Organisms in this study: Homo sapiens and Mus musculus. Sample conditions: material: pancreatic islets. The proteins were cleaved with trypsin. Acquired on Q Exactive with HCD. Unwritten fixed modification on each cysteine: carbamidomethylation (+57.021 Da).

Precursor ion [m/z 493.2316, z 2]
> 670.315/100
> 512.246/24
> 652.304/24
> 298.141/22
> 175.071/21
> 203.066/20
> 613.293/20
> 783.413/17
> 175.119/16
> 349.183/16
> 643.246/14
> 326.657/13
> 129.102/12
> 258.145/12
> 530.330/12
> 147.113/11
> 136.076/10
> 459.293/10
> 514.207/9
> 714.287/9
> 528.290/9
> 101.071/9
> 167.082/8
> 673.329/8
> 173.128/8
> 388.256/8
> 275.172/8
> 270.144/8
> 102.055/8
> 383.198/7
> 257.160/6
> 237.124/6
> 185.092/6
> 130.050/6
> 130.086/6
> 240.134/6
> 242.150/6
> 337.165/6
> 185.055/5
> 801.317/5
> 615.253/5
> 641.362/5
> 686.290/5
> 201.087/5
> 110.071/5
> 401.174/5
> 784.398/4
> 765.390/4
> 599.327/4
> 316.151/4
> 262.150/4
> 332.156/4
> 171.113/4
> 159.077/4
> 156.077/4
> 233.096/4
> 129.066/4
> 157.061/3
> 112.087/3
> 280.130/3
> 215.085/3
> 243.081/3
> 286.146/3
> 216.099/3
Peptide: DSLGTYSSR (confidence 0.99)
Formula: C40H64N12O17; Monoisotopic mass: 984.4512 Da; Bonds covered: 7 of 8; From protein: 182 kDa tankyrase-1-binding protein (TNKS1BP1, Q9C0C2); Protein's organism: Homo sapiens; Precursor neutral mass: 984.449 Da; Order taken from the database: D1-S2
Labelled peaks: {"R-NH3 immonium": 112.09, "Y immonium": 136.08, "internal GT": 159.08, "internal LG": 171.11, "a_2": 175.07, "y_1": 175.12, "b_2-H2O": 185.06, "b_2": 203.07, "internal SLG-H2O": 240.13, "internal SLG": 258.15, "y_2": 262.15, "b_3-H2O": 298.14, "b_3": 316.15, "y_6-H2O 2+": 326.66, "y_3-NH3": 332.16, "y_3": 349.18, "y_7-H2O 2+": 383.20, "y_4": 512.25, "y_5": 613.29, "y_6-H2O": 652.30, "y_6": 670.32, "y_7-H2O": 765.39}